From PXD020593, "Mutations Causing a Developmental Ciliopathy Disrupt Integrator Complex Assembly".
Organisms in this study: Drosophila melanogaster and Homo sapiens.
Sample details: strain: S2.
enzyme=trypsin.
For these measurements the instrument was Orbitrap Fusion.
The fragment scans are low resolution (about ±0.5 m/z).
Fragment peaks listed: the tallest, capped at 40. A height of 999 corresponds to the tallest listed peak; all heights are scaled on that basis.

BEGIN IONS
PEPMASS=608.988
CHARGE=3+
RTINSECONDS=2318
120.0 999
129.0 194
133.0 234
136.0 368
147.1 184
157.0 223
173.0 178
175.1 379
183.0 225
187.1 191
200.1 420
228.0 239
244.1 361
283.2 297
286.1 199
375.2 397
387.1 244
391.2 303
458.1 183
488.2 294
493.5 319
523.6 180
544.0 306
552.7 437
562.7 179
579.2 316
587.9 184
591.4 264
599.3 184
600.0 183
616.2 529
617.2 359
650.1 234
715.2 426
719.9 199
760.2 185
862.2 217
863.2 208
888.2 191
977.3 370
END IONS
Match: NIYSELQDFVQLSLR
How sure: near certain
Formula: C82H129N21O26 | Monoisotopic mass: 1823.9418 Da | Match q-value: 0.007 | Precursor neutral mass: 1823.942 Da | Order not fixed by the main ion series: N1-I2, S4-Q7, S13-L14
Marked peaks: 120.0 imm. F | 136.0 imm. Y | 157.0 y1-H2O | 175.1 y1 | 200.1 a2 | 228.0 b2 | 375.2 y3 | 391.2 b3 | 488.2 y4 | 599.3 y5-NH3 | 616.2 y5 | 715.2 y6 | 760.2 b13-H2O++ | 862.2 y7 | 977.3 y8